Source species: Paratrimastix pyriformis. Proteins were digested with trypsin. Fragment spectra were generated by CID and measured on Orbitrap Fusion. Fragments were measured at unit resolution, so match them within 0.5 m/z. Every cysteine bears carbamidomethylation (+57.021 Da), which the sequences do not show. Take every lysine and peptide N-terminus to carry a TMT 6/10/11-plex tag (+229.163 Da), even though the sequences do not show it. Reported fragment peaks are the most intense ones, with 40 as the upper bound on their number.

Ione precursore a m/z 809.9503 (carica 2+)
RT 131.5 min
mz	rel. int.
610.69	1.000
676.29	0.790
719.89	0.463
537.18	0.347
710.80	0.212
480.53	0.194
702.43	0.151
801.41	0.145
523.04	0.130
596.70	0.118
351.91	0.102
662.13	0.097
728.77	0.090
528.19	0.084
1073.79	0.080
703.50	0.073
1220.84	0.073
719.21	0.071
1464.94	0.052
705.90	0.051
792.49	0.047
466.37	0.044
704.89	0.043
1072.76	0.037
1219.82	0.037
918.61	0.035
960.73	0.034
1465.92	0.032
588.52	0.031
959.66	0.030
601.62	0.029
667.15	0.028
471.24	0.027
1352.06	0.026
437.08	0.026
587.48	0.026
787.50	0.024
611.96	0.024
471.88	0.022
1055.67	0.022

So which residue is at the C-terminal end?
Tyrosine, written Y.

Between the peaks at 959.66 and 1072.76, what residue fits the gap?
For a gap of 113.10, the match is leucine or isoleucine (L/I), with residue mass 113.08.

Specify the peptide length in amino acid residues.
It has 10 residues.

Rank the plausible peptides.
KDLGSIFMSY
Confidence in the match: confident, 99%

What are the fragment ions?
480.53 (b5++); 537.18 (b6++); 587.48 (b1); 610.69 (b7++); 676.29 (b8++); 702.43 (b2); 703.50 (b2 13C); 719.89 (b9++); 787.50 (a3); 959.66 (b5); 1055.67 (b6-NH3); 1072.76 (b6); 1219.82 (b7)

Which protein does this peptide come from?
pyruvate dehydrogenase (NADP(+)) (B0F472), residues 1031 to 1040; it is shared, with other genes numbering 1.